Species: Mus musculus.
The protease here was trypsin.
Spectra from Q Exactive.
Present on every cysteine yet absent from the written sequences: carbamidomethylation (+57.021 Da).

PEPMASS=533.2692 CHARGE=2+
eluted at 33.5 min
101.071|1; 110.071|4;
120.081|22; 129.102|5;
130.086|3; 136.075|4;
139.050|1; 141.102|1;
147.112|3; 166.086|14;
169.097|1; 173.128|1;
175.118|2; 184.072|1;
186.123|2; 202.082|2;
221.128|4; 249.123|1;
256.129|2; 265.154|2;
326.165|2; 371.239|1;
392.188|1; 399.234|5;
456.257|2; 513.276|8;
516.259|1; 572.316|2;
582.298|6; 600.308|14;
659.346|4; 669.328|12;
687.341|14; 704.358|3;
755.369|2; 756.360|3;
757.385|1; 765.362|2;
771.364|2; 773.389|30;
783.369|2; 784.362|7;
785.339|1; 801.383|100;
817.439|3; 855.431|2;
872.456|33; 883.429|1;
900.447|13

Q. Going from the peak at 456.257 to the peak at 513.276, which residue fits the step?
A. The two peaks differ by 57.019; this matches glycine (G), residue mass 57.021.

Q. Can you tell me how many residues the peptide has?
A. The peptide has 10 residues.

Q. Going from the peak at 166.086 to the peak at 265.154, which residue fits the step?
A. Between the peaks lies a gap of 99.068, matching valine (V), for which the residue mass is 99.068.

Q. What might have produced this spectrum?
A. RIEGGSSNVF, 99%

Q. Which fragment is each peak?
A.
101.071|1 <unknown>; 110.071|4 <unknown>;
120.081|22 <imm. F>; 129.102|5 <unknown>;
130.086|3 <unknown>; 136.075|4 <unknown>;
139.050|1 <unknown>; 141.102|1 <unknown>;
147.112|3 <unknown>; 166.086|14 <y1>;
169.097|1 <unknown>; 173.128|1 <unknown>;
175.118|2 <unknown>; 184.072|1 <internal SN-H2O>;
186.123|2 <unknown>; 202.082|2 <internal SN>;
221.128|4 <unknown>; 249.123|1 <unknown>;
256.129|2 <unknown>; 265.154|2 <y2>;
326.165|2 <unknown>; 371.239|1 <a3>;
392.188|1 <b8-H2O++>; 399.234|5 <b3>;
456.257|2 <b4>; 513.276|8 <b5>;
516.259|1 <unknown>; 572.316|2 <a6>;
582.298|6 <b6-H2O>; 600.308|14 <b6>;
659.346|4 <a7>; 669.328|12 <b7-H2O>;
687.341|14 <b7>; 704.358|3 <unknown>;
755.369|2 <unknown>; 756.360|3 <unknown>;
757.385|1 <unknown>; 765.362|2 <unknown>;
771.364|2 <unknown>; 773.389|30 <a8>;
783.369|2 <b8-H2O>; 784.362|7 <b8-NH3>;
785.339|1 <unknown>; 801.383|100 <b8>;
817.439|3 <unknown>; 855.431|2 <unknown>;
872.456|33 <a9>; 883.429|1 <b9-NH3>;
900.447|13 <b9>

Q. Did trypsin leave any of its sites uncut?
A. Missed sites: 1, after R1.

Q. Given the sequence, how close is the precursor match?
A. Against the calculated m/z of 533.2698, the error is -1.1 ppm.